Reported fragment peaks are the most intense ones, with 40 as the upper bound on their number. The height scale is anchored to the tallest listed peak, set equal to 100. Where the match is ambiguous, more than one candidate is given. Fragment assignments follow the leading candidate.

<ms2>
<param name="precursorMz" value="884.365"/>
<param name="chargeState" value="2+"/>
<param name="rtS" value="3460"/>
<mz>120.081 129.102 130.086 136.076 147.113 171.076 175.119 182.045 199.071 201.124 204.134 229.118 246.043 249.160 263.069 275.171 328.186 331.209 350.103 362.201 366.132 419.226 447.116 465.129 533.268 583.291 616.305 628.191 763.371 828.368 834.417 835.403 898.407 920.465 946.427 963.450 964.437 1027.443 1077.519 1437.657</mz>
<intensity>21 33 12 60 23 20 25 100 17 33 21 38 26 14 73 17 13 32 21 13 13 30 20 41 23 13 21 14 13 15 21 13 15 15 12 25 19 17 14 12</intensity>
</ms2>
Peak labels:
120.08: immonium F
129.10: y1-18
130.09: y1-17
136.08: immonium Y
147.11: y1
199.07: b2-64
204.13: y2
263.07: b2
275.17: y3
350.10: b3
362.20: y4
366.13: int(SDY)
419.23: y5
447.12: b4-18
465.13: b4
533.27: y6
616.31: y7-64
628.19: b5
763.37: y8-64
898.41: y9
963.45: y10-64
1027.44: y10
First choice: DM(+15.99)SDYIEAFM(+15.99)NGSAGK
Estimated confidence: confident
Alternative assignments: n/a
Intensity explained: 55%; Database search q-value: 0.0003; Source protein: GLNA, glutamine synthase (GLNA, B7G6Q6); Order not shown by the fragments: D1-M2, A8-M10

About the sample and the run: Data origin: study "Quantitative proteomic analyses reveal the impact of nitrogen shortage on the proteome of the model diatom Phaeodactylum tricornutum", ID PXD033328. The sample was obtained from Phaeodactylum tricornutum. Conditions of this sample: strain: Pt1 CCMP2561; material: cells; time: 7 days. Protease: trypsin. The spectra come from Q Exactive HF, and fragmentation was by HCD.